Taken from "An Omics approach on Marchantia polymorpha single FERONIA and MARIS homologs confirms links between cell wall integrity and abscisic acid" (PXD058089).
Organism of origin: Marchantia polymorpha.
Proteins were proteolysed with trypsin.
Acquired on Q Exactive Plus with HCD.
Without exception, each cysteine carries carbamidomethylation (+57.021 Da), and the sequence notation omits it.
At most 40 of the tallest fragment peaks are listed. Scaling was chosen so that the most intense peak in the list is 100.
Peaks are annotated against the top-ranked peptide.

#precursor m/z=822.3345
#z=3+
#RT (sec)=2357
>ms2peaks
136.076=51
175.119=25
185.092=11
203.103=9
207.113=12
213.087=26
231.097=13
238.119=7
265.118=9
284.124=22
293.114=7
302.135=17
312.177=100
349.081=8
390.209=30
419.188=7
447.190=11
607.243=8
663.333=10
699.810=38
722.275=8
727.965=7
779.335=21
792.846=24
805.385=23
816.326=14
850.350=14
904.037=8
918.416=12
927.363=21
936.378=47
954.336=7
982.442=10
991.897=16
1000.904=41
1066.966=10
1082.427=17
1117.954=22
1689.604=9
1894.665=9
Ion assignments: 175.119: y1 +R, 312.177: y2 +H, 918.416: y7, 699.810: y11 2+, 792.846: y13 2+ +AD, 850.350: y14 2+ +D, 936.378: y16 2+ +GD, 1000.904: y17 2+ +E, 1082.427: y18 2+ +Y, 1117.954: y19 2+ +A, 231.097: b2 +ET, 302.135: b3 +A, 927.363: y16-H2O 2+, 991.897: y17-H2O 2+, 213.087: b2-H2O, 284.124: b3-H2O, 447.190: b4-H2O, 203.103: a2, 816.326: p-H2O 3+, 265.118: int. YE-CO, 293.114: int. YE, 136.076: imm Y
ID: ETAYEGDDADHIDDGYDRDHR
Chance of being right: 99%
Monoisotopic mass: 2463.9800 Da
Explained intensity: 73%
Cleavages seen: 10 of 20
Protein: RanBP2-type domain-containing protein (Mp_1g17820, A0AAF6ARC2)
Residues: 95-115
Protein's organism: Marchantia polymorpha
Measured neutral mass: 2463.982 Da